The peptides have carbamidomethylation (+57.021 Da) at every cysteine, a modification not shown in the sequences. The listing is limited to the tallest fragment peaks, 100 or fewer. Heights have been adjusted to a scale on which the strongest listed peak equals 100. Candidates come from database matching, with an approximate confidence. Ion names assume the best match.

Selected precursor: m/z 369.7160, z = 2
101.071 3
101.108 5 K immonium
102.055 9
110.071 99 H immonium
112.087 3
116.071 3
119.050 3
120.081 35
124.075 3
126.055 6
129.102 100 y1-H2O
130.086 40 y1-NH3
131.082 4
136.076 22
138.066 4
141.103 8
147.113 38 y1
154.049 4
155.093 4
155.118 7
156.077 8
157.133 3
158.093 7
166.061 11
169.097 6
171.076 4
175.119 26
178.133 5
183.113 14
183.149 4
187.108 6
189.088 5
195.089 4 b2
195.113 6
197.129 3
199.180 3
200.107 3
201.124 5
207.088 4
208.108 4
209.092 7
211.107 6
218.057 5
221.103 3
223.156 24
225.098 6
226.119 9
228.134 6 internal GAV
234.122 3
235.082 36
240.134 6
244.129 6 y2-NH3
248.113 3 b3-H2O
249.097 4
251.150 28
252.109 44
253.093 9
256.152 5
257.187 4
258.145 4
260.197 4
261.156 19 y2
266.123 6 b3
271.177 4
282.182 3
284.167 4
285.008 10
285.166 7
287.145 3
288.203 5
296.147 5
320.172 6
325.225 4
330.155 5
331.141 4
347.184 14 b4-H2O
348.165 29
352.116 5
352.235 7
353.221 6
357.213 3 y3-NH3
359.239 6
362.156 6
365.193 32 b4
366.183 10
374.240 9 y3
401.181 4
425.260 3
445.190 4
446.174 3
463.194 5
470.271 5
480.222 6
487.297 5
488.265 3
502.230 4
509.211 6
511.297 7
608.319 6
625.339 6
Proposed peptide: HGAVINK
Confidence: 0.90
Also possible: -
Chemical formula: C32H55N11O9
Theoretical neutral mass: 737.4184 Da
Precursor error: -1.3 ppm
Matched intensity: 37%
Bonds covered: 5 of 6
Protein match: Drosophila dodeca-satellite protein 1 (Dp1, Q9U982)
Residues the ladder does not order: H1-G2

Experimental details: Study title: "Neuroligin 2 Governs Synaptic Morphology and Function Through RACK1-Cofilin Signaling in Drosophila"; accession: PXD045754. The specimen is from Drosophila melanogaster. The sample: extract: affinity pull-down. Peptides were generated by digestion with trypsin. Instrument: Q Exactive; fragmentation: HCD.